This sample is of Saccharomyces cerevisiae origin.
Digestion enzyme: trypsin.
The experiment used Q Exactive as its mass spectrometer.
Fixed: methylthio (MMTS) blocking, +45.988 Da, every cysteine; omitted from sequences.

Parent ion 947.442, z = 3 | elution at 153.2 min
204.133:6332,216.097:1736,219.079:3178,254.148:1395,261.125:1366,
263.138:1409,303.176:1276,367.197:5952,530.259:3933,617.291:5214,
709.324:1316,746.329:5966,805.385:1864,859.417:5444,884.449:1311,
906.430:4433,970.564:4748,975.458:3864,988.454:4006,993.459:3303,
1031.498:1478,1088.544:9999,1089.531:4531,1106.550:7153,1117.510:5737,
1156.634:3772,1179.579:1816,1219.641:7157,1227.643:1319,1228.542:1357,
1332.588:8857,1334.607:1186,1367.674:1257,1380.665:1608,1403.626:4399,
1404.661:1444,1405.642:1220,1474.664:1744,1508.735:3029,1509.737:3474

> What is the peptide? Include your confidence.
VYLEHYTSILM[+15.9949]AASQEELESYYGK [0.90]

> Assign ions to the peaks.
204.133 (y2), 216.097 (SQ internal), 219.079 (M[+15.9949]A internal), 261.125 (LM[+15.9949] internal), 263.138 (b2), 367.197 (y3), 530.259 (y4), 617.291 (y5), 746.329 (y6), 805.385 (b6), 859.417 (y7), 906.430 (b7), 975.458 (b8-H2O), 988.454 (y8), 993.459 (b8), 1088.544 (b9-H2O), 1106.550 (b9), 1117.510 (y9), 1219.641 (b10), 1228.542 (y10-NH3), 1332.588 (y11), 1403.626 (y12), 1474.664 (y13), 1508.735 (b13), 1509.737 (b13 iso1)

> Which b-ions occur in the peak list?
b2, b6, b7, b8, b9, b10 and b13.

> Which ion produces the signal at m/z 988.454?
m/z 988.454 is identified as y8, representing the last 8 residues (ELESYYGK), charge 1+.

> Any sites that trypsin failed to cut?
There are none.